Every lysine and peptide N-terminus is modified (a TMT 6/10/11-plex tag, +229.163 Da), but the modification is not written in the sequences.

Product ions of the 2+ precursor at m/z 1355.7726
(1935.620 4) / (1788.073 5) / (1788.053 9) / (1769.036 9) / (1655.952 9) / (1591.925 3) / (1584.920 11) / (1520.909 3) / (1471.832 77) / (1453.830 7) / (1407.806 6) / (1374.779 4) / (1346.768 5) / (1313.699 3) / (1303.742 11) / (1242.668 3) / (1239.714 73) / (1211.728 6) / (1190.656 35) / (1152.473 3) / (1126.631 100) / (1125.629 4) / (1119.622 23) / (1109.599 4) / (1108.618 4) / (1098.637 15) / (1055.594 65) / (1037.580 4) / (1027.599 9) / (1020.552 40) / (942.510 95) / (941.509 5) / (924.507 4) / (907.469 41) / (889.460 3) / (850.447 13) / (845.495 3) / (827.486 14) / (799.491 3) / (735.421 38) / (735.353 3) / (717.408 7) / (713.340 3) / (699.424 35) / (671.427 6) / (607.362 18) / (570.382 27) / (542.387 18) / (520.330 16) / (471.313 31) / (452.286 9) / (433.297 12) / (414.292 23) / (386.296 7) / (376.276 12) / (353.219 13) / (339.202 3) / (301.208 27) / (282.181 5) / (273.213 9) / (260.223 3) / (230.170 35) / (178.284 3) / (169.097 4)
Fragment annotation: 169.097 PA internal; 230.170 cleaved tag; 273.213 a1+; 282.181 ALP internal; 301.208 b1+; 353.219 ALPA internal; 376.276 y1+; 386.296 a2+; 414.292 b2+; 433.297 y2+; 452.286 PAIAV internal; 471.313 b3+; 520.330 y3+; 542.387 a4+; 570.382 b4+; 607.362 y4+; 671.427 a5+; 699.424 b5+; 717.408 y5-H2O+; 735.421 y5+; 799.491 a6+; 827.486 b6+; 850.447 y6+; 889.460 y7-H2O+; 907.469 y7+; 924.507 b7-H2O+; 942.510 b7+; 1020.552 y8+; 1027.599 a8+; 1037.580 b8-H2O+; 1055.594 b8+; 1098.637 a9+; 1108.618 b9-H2O+; 1109.599 b9-NH3+; 1119.622 y9+; 1126.631 b9+; 1190.656 y10+; 1239.714 b10+; 1303.742 y11+; 1346.768 prec-H2O++; 1374.779 y12+; 1407.806 b12+; 1453.830 y13-H2O+; 1471.832 y13+; 1584.920 y14+; 1591.925 b14+; 1655.952 y15+; 1769.036 y16+
Suggested sequence: ALGVEQDLALPAIAVIGDQSSGK - 0.99
Modifications: only the fixed ones | Molecular formula: C114[13C]8H206N28[15N]2O38 | Bonds covered: 22 of 22 | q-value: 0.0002

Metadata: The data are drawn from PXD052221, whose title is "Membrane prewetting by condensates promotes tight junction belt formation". Sample organism: Canis lupus familiaris. Experimental condition: strain: MDCK-II. Enzyme: trypsin. Spectrometer: Orbitrap Fusion Lumos.